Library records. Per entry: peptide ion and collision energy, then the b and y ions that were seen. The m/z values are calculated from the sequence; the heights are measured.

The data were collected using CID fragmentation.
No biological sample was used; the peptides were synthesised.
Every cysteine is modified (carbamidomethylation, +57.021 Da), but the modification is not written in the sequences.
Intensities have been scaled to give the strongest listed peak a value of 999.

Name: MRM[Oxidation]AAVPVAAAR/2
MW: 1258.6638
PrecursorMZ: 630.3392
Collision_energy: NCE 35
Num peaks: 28
246.16 78 y2
288.15 283 b2
292.68 73 y6++
317.19 104 y3
342.21 31 y7++
377.73 94 y8++
387.19 78 b7++
388.23 69 y4
413.25 38 y9++
435.18 87 b3
472.25 198 b9++
486.77 75 y10++
487.30 54 y5
506.22 74 b4
543.28 133 b11++
564.82 136 y11++
577.26 381 b5
584.35 999 y6
676.33 298 b6
683.42 247 y7
754.46 209 y8
773.38 69 b7
825.49 333 y9
872.45 139 b8
943.49 136 b9
972.53 417 y10
1014.52 136 b10
1085.56 300 b11

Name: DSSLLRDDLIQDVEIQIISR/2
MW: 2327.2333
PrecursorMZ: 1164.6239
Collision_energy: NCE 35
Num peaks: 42
375.24 17 y3
403.18 10 b4
488.32 22 y4
516.27 8 b5
564.80 3 b10++
600.83 10 y10++
616.38 64 y5
628.83 4 b11++
657.37 4 y11++
672.37 104 b6
686.34 13 b12++
729.46 261 y6
735.88 10 b13++
771.43 16 y13++
787.39 347 b7
800.40 15 b14++
856.94 11 b15++
858.50 80 y7
902.42 515 b8
906.99 25 y15++
920.97 11 b16++
957.57 999 y8
963.54 29 y16++
977.51 18 b17++
1015.51 65 b9
1063.59 33 y18++
1072.60 125 y9
1077.57 5 b19++
1128.59 119 b10
1200.66 96 y10
1256.65 231 b11
1313.74 88 y11
1371.68 716 b12
1426.83 592 y12
1470.74 44 b13
1541.85 277 y13
1599.79 143 b14
1656.88 90 y14
1712.87 44 b15
1812.98 5 y15
1840.93 27 b16
1954.01 11 b17

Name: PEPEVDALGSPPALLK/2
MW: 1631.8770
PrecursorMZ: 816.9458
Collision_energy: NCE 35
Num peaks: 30
260.20 17 y2
324.16 13 b3
373.28 27 y3
444.32 62 y4
448.28 11 y9++
453.20 24 b4
541.32 41 y11++
541.37 41 y5
552.27 52 b5
638.42 354 y6
655.37 16 y13++
667.29 91 b6
703.90 999 y14++
725.46 177 y7
738.33 120 b7
768.42 45 y15++
782.48 559 y8
851.41 242 b8
895.56 132 y9
908.44 73 b9
966.60 110 y10
995.47 166 b10
1081.63 138 y11
1180.69 40 y12
1189.57 205 b12
1260.61 81 b13
1309.74 8 y13
1373.69 54 b14
1406.79 147 y14
1486.78 73 b15

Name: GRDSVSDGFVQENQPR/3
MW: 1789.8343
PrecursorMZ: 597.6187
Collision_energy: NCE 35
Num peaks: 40
175.12 13 y1
200.62 1 y3++
214.13 3 b2
258.13 8 b5++
272.17 493 y2
322.16 8 y5++
329.16 3 b3
359.16 2 b7++
386.19 142 y6++
387.67 4 b8++
400.23 102 y3
416.19 6 b4
435.73 220 y7++
461.21 145 b9++
509.26 17 y8++
510.74 451 b10++
514.27 222 y4
515.26 68 b5
537.77 22 y9++
574.77 238 b11++
602.29 2 b6
638.80 9 y11++
639.29 232 b12++
643.32 251 y5
688.33 7 y12++
696.31 138 b13++
717.32 35 b7
731.85 1 y13++
760.34 999 b14++
771.37 443 y6
774.34 37 b8
789.36 6 y14++
870.44 93 y7
921.41 198 b9
1017.51 2 y8
1020.47 112 b10
1074.53 1 y9
1148.53 18 b11
1277.58 1 b12
1391.62 1 b13